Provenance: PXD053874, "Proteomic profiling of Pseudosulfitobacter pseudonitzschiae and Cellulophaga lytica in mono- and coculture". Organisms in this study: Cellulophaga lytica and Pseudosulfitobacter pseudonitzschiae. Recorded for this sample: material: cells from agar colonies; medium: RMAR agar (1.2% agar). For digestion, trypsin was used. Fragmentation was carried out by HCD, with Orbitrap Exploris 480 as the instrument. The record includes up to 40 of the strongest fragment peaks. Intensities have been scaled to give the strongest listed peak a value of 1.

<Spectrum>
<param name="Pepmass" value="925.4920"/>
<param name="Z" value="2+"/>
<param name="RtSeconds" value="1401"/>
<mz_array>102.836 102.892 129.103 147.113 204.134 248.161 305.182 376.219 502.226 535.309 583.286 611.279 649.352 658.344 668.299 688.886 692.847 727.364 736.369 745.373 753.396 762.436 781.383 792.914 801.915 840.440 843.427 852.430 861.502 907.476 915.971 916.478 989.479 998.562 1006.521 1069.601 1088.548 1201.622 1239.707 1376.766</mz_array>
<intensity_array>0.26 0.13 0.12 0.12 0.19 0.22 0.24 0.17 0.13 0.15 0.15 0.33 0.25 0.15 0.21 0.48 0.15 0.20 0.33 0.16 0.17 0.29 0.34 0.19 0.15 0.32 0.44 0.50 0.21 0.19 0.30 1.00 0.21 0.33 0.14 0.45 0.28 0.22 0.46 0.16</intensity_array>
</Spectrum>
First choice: GISSEHGIAHVLNSSLTK
Probability correct: 99%
PTMs: none; Monoisotopic mass: 1848.9694 Da; Precursor mass error: +0.0 ppm; Explained intensity: 66%; Cleavages seen: 13 of 17; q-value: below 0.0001; Protein: DNA helicase RecQ (Celly_0030, F0RFC3); Position in protein: 82-99; Taxon: Cellulophaga lytica; Neutral mass: 1848.969 Da; Residues the ladder does not order: G1-I2, S3-E5
Peak annotations:
- 147.113: y(1)
- 248.161: y(2)
- 535.309: y(5)
- 649.352: y(6)
- 762.436: y(7)
- 861.502: y(8)
- 998.562: y(9)
- 1069.601: y(10)
- 1239.707: y(12)
- 1376.766: y(13)
- 688.886: y(13)^2
- 840.440: y(16)^2
- 611.279: b(6)
- 668.299: b(7)
- 781.383: b(8)
- 989.479: b(10)
- 1088.548: b(11)
- 1201.622: b(12)
- 658.344: b(13)^2
- 745.373: b(15)^2
- 801.915: b(16)^2
- 129.103: y(1)-H2O
- 692.847: b(14)-H2O^2
- 736.369: b(15)-H2O^2
- 792.914: b(16)-H2O^2
- 843.427: b(17)-H2O^2
- 583.286: a(6)